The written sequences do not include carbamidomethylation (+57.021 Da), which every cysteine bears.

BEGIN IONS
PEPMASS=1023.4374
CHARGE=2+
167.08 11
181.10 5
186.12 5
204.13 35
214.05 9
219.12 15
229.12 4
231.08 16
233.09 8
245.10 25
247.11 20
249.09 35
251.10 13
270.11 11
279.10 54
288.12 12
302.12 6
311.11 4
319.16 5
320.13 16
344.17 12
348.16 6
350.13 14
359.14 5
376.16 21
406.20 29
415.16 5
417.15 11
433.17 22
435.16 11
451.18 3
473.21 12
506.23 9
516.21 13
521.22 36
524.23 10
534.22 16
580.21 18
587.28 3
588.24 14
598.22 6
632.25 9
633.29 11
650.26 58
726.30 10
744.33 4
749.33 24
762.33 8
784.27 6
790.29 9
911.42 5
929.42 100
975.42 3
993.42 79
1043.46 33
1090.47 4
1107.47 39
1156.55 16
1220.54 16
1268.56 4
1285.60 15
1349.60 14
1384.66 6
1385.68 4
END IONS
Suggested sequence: YDATM[+15.9949]VEINPM[+15.9949]VEDSDGK
How sure: secure, 99%
Next best: none found
Molecular formula: C84H132N20O35S2 | Theoretical neutral mass: 2044.8605 Da | Precursor mass error: -0.1 ppm | Protein: Succinate--CoA ligase [ADP-forming] subunit beta, mitochondrial (Sucla2, Q9Z2I9) | Protein's organism: Mus musculus | Observed mass: 2044.860 Da
Fragment ions: y9-CH4SO 929.42, y9 993.42, y6 650.26, b2 279.10, y10 1107.47, y5 521.22, y2 204.13, internal-TM[+15.9949] 249.09, y10-CH4SO 1043.46, y4 406.20, internal-PM[+15.9949] 245.10, y7 749.33, b4-H2O 433.17, internal-M[+15.9949]VE 376.16, internal-M[+15.9949]V 247.11, b5-H2O 580.21, y11 1220.54, y11-CH4SO 1156.55, internal-TM[+15.9949]-H2O 231.08, b5-CH4SO 534.22, internal-ATM[+15.9949] 320.13, internal-M[+15.9949]V-CO 219.12, y12-CH4SO 1285.60, b3 350.13, internal-PM[+15.9949]VED 588.24, y12 1349.60, a2 251.10, internal-DAT 288.12, internal-PM[+15.9949]VE 473.21, internal-PM[+15.9949]V 344.17, internal-DAT-H2O 270.11, b6-CH4SO 633.29, internal-DATM[+15.9949] 435.16, y6-H2O 632.25, b7-CH4SO 762.33, internal-ATM[+15.9949]-H2O 302.12, y13-CH4SO 1384.66, internal-TM[+15.9949]V 348.16, b5 598.22, internal-NPM[+15.9949] 359.14, y2-H2O 186.12, y3 319.16, internal-VE 229.12, b4 451.18, y9-H2O 975.42

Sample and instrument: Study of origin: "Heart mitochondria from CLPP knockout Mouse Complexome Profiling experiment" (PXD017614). The sample was prepared from Mus musculus. Recorded for this sample: material: heart mitochondria; extract: digitonin, BN-PAGE gel slices. Proteolytic enzyme: trypsin. These spectra were measured on Q Exactive. Where isotope peaks gave a fragment's charge, it was converted to its singly charged m/z.